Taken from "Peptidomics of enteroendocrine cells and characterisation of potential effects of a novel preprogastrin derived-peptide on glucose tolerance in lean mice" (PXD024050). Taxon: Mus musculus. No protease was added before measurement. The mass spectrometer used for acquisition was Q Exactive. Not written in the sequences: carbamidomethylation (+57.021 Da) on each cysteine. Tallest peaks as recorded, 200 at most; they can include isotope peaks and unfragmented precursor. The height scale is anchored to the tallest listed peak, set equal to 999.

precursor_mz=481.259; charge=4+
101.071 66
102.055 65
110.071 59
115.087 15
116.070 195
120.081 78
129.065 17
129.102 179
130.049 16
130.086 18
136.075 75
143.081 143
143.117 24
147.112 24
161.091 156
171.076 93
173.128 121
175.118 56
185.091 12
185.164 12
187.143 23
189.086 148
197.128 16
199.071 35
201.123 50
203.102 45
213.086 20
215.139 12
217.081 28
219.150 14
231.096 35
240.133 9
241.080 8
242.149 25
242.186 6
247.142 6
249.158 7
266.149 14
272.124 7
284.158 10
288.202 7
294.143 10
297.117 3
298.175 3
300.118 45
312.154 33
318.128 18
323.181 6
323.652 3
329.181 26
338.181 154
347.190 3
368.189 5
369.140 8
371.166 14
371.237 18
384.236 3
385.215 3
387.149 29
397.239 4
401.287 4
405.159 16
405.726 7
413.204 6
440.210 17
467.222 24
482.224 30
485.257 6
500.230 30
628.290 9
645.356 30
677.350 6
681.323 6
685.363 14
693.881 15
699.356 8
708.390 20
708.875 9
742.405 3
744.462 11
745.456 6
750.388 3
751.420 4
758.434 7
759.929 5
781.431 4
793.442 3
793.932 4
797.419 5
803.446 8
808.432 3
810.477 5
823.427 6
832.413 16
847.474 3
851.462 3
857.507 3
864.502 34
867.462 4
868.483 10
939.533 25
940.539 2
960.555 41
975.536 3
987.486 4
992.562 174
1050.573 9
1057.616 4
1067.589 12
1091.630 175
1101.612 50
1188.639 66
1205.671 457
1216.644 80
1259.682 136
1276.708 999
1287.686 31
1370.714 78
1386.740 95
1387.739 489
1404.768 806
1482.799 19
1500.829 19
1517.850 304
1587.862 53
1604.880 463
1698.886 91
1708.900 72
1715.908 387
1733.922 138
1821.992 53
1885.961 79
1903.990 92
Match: STESLQANVQRLKEYR
Conf.: confident, 99%
Molecular formula: C81H136N26O28; Calculated monoisotopic mass: 1921.0017 Da; Intensity explained: 74%; Bond coverage: 12 of 15; From protein: Large ribosomal subunit protein eL13 (Rpl13, P47963); Location: 106-121; Residues the ladder does not order: S1-T2, R11-K13
Annotated peaks: 101.071: imm Q, 102.055: imm E, 136.075: imm Y, 161.091: a2, 171.076: b2-H2O, 173.128: int(SL-CO), 175.118: y1, 189.086: b2, 199.071: int(ES-H2O), 201.123: int(SL), 203.102: int(TE-CO), 213.086: int(TE-H2O), 217.081: int(ES), 231.096: int(TE), 242.149: int(LQ), 242.186: int(LK), 300.118: b3-H2O, 318.128: b3, 329.181: int(SLQ), 338.181: y2, 384.236: int(VQR), 387.149: b4-H2O, 405.159: b4, 467.222: y3, 500.230: b5-H2O, 628.290: b6-H2O, 693.881: y11-H2O++, 793.932: y13-H2O++, 847.474: y6-NH3, 864.502: y6, 867.462: y14++, 975.536: y7-NH3, 992.562: y7, 1091.630: y8, 1188.639: y9-NH3, 1205.671: y9, 1259.682: y10-NH3, 1276.708: y10, 1387.739: y11-NH3, 1404.768: y11, 1500.829: y12-NH3, 1517.850: y12, 1587.862: y13-NH3, 1604.880: y13, 1715.908: y14-H2O, 1733.922: y14